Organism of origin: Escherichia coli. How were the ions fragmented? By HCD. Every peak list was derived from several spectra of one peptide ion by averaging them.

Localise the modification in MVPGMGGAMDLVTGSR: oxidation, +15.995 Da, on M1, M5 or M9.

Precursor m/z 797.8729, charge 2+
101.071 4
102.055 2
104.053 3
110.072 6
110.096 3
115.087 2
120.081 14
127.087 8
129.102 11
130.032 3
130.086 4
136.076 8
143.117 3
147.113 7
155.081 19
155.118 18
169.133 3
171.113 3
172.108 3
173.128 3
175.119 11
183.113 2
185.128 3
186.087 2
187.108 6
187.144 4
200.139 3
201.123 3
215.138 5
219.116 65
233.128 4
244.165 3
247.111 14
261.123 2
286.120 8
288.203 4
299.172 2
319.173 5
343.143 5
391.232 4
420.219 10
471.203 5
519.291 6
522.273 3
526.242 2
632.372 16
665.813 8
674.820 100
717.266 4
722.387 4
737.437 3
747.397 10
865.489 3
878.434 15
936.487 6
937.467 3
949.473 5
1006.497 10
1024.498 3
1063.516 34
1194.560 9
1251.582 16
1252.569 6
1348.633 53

Answer: M1 (M[+15.9949]VPGMGGAMDLVTGSR). Checked against y14++ at 674.820, y13 at 1251.582 and y14 at 1348.633: M1 fits, no fit for M5. The ion evidence from y14++ at 674.820, y11 at 1063.516 and y14 at 1348.633 matches a modified M1 and not a modification on M9.

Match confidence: secure
Interpreted peaks:
  674.820 y14++
  219.116 a2
  1348.633 y14
  1063.516 y11
  155.081 internal PG
  632.372 y6
  1251.582 y13
  878.434 y8
  247.111 b2
  175.119 y1
  747.397 y7
  1006.497 y10
  420.219 y4
  1194.560 y12
  665.813 y14-H2O++
  286.120 internal PGM
  127.087 internal PG-CO
  519.291 y5
  1252.569 y13 isotope
  949.473 y9
  319.173 y3
  471.203 internal PGMGGA
  343.143 internal PGMG
  201.123 internal VT
  104.053 imm(M)
  173.128 internal VT-CO
  186.087 internal GGA
  183.113 b2-CH4SO